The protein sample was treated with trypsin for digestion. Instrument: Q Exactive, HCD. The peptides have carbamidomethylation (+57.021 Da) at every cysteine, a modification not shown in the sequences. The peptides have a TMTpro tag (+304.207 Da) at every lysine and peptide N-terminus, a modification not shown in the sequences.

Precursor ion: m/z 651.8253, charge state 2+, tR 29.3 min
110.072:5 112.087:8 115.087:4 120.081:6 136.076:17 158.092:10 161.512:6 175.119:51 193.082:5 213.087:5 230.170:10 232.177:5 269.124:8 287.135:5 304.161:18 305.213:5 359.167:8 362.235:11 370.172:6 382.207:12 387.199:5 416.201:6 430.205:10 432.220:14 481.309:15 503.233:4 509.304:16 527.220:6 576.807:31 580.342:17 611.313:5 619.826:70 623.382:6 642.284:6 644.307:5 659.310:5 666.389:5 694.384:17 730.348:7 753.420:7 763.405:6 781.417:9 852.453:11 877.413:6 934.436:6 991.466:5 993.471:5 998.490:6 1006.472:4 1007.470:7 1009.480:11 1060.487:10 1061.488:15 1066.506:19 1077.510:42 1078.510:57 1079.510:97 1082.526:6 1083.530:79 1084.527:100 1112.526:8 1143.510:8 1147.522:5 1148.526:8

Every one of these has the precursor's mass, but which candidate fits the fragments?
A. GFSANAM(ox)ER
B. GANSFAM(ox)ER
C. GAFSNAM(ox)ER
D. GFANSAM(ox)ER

Final answer: D, GFANSAM(ox)ER. Matches among the b and y ions: 6 for A, 5 for B, 6 for C and 8 for D.

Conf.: 99%
Fragment ions: 175.119 y1; 304.161 y2; 362.235 b1; 509.304 b2; 580.342 b3; 694.384 b4; 781.417 b5; 852.453 b6; 158.092 y1-NH3; 287.135 y2-NH3; 387.199 y3-CH4SO; 659.310 y6-CH4SO; 730.348 y7-CH4SO; 877.413 y8-CH4SO; 763.405 b5-H2O; 481.309 a2; 666.389 a4; 753.420 a5; 619.826 p-CH4SO++; 112.087 imm. R-NH3; 120.081 imm. F; 305.213 intact tag